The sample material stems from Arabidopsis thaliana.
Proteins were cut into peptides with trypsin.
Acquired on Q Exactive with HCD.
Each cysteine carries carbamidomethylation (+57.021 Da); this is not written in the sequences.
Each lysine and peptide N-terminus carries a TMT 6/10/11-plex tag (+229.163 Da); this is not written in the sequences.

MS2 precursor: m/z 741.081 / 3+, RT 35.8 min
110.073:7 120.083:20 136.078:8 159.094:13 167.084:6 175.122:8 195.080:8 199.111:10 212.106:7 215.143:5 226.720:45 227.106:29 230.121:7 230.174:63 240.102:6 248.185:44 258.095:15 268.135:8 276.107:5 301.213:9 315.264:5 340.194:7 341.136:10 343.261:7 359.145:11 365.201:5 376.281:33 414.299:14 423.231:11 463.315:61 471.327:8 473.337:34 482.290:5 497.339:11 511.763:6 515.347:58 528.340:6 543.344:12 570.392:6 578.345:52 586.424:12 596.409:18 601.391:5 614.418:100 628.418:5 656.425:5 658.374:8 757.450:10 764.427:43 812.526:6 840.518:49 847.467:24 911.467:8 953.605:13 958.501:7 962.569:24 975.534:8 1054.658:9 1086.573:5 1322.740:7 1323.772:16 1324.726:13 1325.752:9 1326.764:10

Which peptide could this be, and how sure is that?
ALTVPELTQQM[+15.9949]WDSK [0.99]

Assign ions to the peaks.
159.094 = imm W, 199.111 = internal-PE-28, 212.106 = internal-TQ-18, 215.143 = internal-LT, 227.106 = internal-PE, 230.121 = internal-TQ, 230.174 = intact tag, 276.107 = internal-QM[+15.9949], 301.213 = b1, 340.194 = internal-PEL, 376.281 = y1, 414.299 = b2, 463.315 = y2, 497.339 = b3-18, 515.347 = b3, 578.345 = y3, 586.424 = a4, 596.409 = b4-18, 614.418 = b4, 764.427 = y4, 812.526 = a6, 840.518 = b6, 847.467 = y5-64, 911.467 = y5, 953.605 = b7, 975.534 = y6-64, 1054.658 = b8

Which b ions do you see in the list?
b1, b2, b3, b4, b6, b7 and b8.

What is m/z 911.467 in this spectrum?
The peak at m/z 911.467 belongs to y5, i.e. the last 5 residues (MWDSK), charge 1+.